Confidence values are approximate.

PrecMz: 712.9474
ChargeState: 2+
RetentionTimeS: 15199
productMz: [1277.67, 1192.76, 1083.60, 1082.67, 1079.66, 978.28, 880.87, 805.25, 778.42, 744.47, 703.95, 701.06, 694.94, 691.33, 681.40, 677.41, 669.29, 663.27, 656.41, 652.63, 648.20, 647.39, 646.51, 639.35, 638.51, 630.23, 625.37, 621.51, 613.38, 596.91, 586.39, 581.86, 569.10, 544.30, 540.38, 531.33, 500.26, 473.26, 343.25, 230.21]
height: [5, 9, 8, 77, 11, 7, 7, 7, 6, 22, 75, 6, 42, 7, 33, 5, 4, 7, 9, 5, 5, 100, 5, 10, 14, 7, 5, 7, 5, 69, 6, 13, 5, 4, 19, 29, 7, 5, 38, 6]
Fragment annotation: 647.39 -> y6, 744.47 -> y7 +P, 1082.67 -> y11, 343.25 -> b1 +[+229.1629]-L, 681.40 -> b5, 778.42 -> b6 +P, 1079.66 -> b9 +TSL, 1192.76 -> b10 +L, 540.38 -> a4, 703.95 -> precursor-H2O++, 648.20 -> y6 isotope, 1083.60 -> y11 isotope
Suggested sequence: [+229.1629]-LPAGLPTSLLTL, favoured, 80%
Measured neutral mass: 1423.880 Da

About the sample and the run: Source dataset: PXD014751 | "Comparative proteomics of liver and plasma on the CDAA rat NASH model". organism=Rattus norvegicus. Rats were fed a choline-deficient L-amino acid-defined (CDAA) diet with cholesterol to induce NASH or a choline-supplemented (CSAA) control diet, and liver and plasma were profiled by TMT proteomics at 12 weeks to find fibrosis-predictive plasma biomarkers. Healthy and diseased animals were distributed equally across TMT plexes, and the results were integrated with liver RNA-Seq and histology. Experimental condition: strain: Han Wistar (RjHan:WI); time: 12 weeks on diet; diet: CDAA and CSAA animals mixed in one TMT plex. Proteolysis: trypsin. Which instrument and fragmentation? Orbitrap Fusion Lumos and CID. Fragments were measured at unit resolution, so match them within 0.5 m/z.